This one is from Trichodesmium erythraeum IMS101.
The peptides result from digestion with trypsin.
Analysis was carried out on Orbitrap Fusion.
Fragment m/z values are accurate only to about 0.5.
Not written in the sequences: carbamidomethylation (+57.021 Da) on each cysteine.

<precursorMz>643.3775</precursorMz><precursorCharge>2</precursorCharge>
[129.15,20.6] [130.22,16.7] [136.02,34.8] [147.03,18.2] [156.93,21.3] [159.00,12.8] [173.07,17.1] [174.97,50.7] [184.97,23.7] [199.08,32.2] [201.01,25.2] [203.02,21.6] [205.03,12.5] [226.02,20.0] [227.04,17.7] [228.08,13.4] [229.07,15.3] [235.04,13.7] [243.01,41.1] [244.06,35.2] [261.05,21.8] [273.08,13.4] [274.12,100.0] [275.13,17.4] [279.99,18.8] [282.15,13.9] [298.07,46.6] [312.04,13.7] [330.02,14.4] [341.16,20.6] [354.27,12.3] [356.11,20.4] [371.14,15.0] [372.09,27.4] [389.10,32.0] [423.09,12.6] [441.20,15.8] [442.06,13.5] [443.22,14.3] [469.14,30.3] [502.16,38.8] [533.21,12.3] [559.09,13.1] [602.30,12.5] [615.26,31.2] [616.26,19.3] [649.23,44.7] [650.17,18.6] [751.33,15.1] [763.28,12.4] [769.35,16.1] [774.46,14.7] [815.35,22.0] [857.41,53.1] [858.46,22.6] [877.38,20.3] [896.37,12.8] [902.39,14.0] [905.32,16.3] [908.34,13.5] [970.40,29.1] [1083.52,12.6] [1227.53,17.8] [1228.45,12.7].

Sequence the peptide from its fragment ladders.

Since the precursor at m/z 643.3775 has charge 2+, its neutral mass is 1284.740 Da.

y series from the C-terminal end, starting value H2O + H+ (19.018):
y1 147.03: +128.01 = K/Q
y2 261.05: +114.02 = N
y3 389.10: +128.05 = K/Q
y4 502.16: +113.06 = L/I
y5 615.26: +113.10 = L/I
y7 857.41: +242.15 = maybe E + L/I, or K/Q + N; order not shown
y8 970.40: +112.99 = L/I
y9 1083.52: +113.12 = L/I
From the final y ion to the full peptide (MH+): 202.23 = maybe A + M, or D + S, or T + T; order not shown

Sequence with mass gaps: <202.23>LL<242.15>LL(K/Q)N(K/Q). Read L as L or I.

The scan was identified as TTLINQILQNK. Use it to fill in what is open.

- TT: calculated 202.095, observed 202.23
- NQ: calculated 242.102, observed 242.15
The peptide's calculated mass is 1284.740 Da.

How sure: 99%
Explained peaks: {"147.03": "y1", "261.05": "y2", "389.10": "y3", "502.16": "y4", "615.26": "y5", "857.41": "y7", "970.40": "y8", "1083.52": "y9", "203.02": "b2", "243.01": "y2-H2O", "371.14": "y3-H2O", "184.97": "b2-H2O", "298.07": "b3-H2O", "174.97": "a2", "372.09": "y3-NH3 or y6^2+", "858.46": "y7 13C"}